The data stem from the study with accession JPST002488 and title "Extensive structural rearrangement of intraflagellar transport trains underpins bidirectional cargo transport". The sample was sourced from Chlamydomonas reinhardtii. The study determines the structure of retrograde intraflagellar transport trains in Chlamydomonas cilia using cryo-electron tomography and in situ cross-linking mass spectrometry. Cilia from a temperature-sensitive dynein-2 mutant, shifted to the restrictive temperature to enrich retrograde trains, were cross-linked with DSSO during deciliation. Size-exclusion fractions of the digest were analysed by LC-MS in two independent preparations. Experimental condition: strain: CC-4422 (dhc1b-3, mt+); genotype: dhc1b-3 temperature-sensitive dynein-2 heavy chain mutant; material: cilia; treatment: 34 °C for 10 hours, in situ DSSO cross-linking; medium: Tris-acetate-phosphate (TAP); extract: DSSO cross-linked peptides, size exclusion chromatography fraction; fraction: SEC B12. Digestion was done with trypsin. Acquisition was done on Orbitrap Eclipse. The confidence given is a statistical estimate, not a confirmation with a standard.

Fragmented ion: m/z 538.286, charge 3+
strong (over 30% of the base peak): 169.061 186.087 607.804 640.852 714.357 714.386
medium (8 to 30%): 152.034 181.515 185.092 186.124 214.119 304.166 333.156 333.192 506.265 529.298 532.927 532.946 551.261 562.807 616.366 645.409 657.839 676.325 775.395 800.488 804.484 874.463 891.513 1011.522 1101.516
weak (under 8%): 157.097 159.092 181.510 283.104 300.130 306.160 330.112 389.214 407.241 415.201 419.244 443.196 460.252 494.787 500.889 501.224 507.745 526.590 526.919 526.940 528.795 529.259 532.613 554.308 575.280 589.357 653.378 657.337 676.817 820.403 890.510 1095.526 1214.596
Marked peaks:
389.214,y4
460.252,y5 +A
575.280,y6 +D
676.325,y7 +T
775.395,y8 +V
874.463,y9 +V
1011.522,y10 +H
506.265,y10++
562.807,y11++ +I
640.852,y13++ +GV
714.386,y14++ +F
186.087,b2 +GQ
333.156,b3 +F
169.061,b2-NH3
532.613,precursor-NH3+++
157.097,int(GV)
304.166,int(FGV)
407.241,int(GVIH)
532.946,precursor-NH3+++ M+1
Peptide call: GQFGVIHVVTDAAGNK
P(correct): 99%
Chemical formula: C71H113N21O22; Calculated mass: 1611.8369 Da; Matched intensity: 50%; Backbone bonds with an ion: 10 of 15; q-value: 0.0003; Protein match: Uncharacterized protein (CHLRE_01g009500v5, A0A2K3E5B6); Residues: 63-78; Stretches of unproven order: G1-Q2, G4-V5, A13-K16